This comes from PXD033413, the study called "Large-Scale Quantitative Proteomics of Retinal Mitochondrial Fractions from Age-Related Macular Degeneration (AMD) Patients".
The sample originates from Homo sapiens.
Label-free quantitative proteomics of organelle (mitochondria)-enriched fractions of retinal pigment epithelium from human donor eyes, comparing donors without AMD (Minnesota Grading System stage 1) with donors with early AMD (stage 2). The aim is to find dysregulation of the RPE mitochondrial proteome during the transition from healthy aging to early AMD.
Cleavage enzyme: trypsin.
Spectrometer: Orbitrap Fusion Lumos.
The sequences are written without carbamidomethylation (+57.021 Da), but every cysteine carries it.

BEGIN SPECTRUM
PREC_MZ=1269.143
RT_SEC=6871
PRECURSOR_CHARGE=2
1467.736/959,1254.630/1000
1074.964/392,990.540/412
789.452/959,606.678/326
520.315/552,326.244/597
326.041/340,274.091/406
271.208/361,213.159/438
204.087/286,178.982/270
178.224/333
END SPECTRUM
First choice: LVLWTAEEQGGVGAFQYYQLHK (confidence 60%)
Matched peaks: 1254.630 [y10] | 1467.736 [y13] | 213.159 [b2] | 326.244 [b3]